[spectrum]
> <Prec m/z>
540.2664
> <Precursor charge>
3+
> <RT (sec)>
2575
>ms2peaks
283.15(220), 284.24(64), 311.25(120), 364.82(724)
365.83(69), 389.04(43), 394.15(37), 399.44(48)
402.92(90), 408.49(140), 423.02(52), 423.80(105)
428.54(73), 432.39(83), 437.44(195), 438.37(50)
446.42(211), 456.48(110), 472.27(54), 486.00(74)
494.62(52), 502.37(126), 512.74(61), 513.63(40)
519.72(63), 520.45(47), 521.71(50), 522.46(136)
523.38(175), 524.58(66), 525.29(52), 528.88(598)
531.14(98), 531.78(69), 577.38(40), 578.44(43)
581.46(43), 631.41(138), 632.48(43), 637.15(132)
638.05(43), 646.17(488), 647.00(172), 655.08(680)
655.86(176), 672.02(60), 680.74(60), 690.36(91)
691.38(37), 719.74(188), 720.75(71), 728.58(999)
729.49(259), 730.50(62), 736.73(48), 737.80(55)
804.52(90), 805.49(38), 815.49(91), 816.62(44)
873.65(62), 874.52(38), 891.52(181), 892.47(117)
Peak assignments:
- 502.37: y(4)
- 631.41: y(5)
- 364.82: y(6)²⁺
- 815.49: y(7)
- 408.49: y(7)²⁺
- 655.08: y(11)²⁺
- 311.25: b(2)
- 577.38: b(4)
- 690.36: b(5)
- 804.52: b(6)
- 402.92: b(6)²⁺
- 891.52: b(7)
- 446.42: b(7)²⁺
- 456.48: y(8)-H2O²⁺
- 283.15: a(2)
- 728.58: y(12)²⁺ or y(6)
- 632.48: y(5) iso1
- 691.38: b(5) iso1
- 805.49: b(6) iso1
- 816.62: y(7) iso1
- 892.47: b(7) iso1
Call: YFEHINSPENQIK
Conf.: 99%
Modified residues: none
Elemental formula: C73H107N19O23
Share of listed intensity explained: 49%
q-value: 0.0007
Observed mass: 1617.777 Da
Order not fixed by the main ion series: Y1-F2, E3-H4, N10-K13

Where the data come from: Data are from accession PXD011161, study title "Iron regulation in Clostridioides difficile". Sample origin: Clostridioides difficile 050-P50-2011. Cells lysed by sonication in urea/thiourea/CHAPS buffer, acetone precipitation, SDS-PAGE with lanes cut into 10 slices, in-gel trypsin digestion; nanoLC (self-packed C18, 80 min acetic acid/acetonitrile gradient) on an Orbitrap Elite. Sample details: material: cells (cytoplasmic proteome); genotype: wild type; treatment: high iron; dose: 15 µM iron; time: exponential growth phase; medium: Clostridium difficile minimal medium (CDMM). The digest was prepared with trypsin. Instrument: LTQ Orbitrap Elite; fragmentation: CID. Expect fragment mass errors of up to 0.5 m/z.